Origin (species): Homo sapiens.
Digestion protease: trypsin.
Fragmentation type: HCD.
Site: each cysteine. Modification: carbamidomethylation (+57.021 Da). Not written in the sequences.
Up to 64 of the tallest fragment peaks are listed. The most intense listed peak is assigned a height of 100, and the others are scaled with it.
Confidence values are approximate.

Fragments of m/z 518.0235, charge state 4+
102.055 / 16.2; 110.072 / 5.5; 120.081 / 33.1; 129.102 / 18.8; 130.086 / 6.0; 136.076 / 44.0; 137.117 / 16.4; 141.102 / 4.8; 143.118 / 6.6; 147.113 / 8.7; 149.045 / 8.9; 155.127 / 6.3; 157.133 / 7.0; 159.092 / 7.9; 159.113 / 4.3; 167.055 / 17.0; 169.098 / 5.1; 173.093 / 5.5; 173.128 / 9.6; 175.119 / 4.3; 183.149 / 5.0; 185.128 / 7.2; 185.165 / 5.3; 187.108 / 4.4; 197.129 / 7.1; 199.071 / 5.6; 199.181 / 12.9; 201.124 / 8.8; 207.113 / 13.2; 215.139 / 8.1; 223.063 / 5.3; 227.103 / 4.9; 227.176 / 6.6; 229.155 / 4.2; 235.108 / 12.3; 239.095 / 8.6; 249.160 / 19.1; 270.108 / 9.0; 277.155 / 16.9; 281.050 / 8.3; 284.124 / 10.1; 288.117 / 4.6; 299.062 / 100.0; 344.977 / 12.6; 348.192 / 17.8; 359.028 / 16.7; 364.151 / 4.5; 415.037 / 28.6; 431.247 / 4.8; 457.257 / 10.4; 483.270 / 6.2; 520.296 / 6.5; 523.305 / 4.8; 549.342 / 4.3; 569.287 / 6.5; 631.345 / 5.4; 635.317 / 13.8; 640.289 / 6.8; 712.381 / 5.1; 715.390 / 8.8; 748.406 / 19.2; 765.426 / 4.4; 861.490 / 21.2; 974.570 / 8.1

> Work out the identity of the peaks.
- 147.113: y1
- 520.296: y4
- 635.317: y5
- 748.406: y6
- 861.490: y7
- 431.247: y7²⁺
- 974.570: y8
- 523.305: y9²⁺
- 631.345: y11²⁺
- 715.390: y13²⁺
- 277.155: b2
- 348.192: b3
- 129.102: y1-H2O
- 130.086: y1-NH3
- 249.160: a2
- 270.108: internal ADT-H2O
- 284.124: internal PAD
- 288.117: internal ADT
- 364.151: internal AYE
- 102.055: imm(E)
- 136.076: imm(Y)

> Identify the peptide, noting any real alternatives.
LYAYEPADTALLLDNMKK
Reliability: 99%

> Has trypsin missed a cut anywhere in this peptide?
Yes, 1; the enzyme did not cut after K17.